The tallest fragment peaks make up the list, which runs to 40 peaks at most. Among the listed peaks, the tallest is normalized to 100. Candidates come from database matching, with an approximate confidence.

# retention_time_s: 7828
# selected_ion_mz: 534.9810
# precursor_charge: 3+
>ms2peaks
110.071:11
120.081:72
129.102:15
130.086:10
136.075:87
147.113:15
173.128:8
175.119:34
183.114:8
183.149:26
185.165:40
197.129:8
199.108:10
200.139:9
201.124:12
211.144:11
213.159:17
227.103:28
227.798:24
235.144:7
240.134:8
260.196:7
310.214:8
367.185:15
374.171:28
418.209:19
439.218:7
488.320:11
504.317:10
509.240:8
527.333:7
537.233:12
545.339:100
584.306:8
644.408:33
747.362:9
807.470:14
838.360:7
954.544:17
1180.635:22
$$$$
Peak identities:
mz,ion
175.119,y1
488.320,y4
545.339,y5
644.408,y6
807.470,y7
954.544,y8
1180.635,y10
213.159,b2
310.214,b3
527.333,y5-H2O
185.165,a2
173.128,int. SI-CO
183.114,int. SI-H2O
183.149,int. LP-CO
199.108,int. PE-CO
201.124,int. SI
211.144,int. LP
227.103,int. PE
374.171,int. PEF
537.233,int. PEFY
584.306,int. PIPEF
120.081,F immonium
136.075,Y immonium
Suggested sequence: VLPIPEFYVGSILR
Estimated confidence: 0.99
Modifications: none
Elemental formula: C78H123N17O19
Precursor mass error: +1.9 ppm
Share of listed intensity explained: 76%
Observed mass: 1601.921 Da

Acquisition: Organism: Mus musculus. Cleavage enzyme: trypsin. Instrument: Orbitrap Exploris 480, HCD.